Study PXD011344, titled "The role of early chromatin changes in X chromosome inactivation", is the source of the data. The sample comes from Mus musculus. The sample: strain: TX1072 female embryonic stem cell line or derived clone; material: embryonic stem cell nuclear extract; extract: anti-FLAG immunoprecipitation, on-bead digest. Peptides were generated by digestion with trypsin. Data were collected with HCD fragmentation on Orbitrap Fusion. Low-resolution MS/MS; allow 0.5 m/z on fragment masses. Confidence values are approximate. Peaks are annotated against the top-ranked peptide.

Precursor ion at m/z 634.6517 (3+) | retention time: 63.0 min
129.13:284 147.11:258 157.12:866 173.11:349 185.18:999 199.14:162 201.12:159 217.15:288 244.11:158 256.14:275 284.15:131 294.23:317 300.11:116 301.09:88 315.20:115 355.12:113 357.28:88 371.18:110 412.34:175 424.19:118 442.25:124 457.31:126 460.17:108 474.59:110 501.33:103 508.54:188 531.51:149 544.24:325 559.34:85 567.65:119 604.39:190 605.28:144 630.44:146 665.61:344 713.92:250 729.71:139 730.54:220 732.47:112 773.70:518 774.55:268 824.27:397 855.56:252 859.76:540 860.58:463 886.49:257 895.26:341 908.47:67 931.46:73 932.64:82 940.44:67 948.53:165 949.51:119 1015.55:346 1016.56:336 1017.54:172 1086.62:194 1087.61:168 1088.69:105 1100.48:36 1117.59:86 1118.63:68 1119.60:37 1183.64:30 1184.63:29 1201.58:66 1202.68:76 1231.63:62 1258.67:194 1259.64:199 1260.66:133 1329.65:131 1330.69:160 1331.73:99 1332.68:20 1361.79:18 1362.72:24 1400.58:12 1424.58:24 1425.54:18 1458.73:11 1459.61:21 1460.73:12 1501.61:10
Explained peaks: 147.11 is y1 +K, 294.23 is y2 +F, 457.31 is y3 +Y, 604.39 is y4 +F, 732.47 is y5 +K, 1015.55 is y7 +PW, 508.54 is y7^2, 1086.62 is y8 +A, 544.24 is y8^2, 1201.58 is y9 +D, 1258.67 is y10 +G, 1329.65 is y11 +A, 665.61 is y11^2, 1458.73 is y12 +E, 729.71 is y12^2, 773.70 is y13^2 +S, 824.27 is y14^2 +T, 859.76 is y15^2 +A, 895.26 is y16^2 +A, 185.18 is b2 +LA, 256.14 is b3 +A, 357.28 is b4 +T, 129.13 is y1-18, 1183.64 is y9-18, 157.12 is a2, 1087.61 is y8 isotope
First choice: LAATSEAGDAPWKFYFK - 99%
Formula: C91H128N20O25; Calculated mass: 1900.9359 Da; Intensity explained: 51%; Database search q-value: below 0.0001; Protein match: Unconventional myosin-X (Myo10, F8VQB6); Protein positions: 1775-1791; Observed mass: 1900.933 Da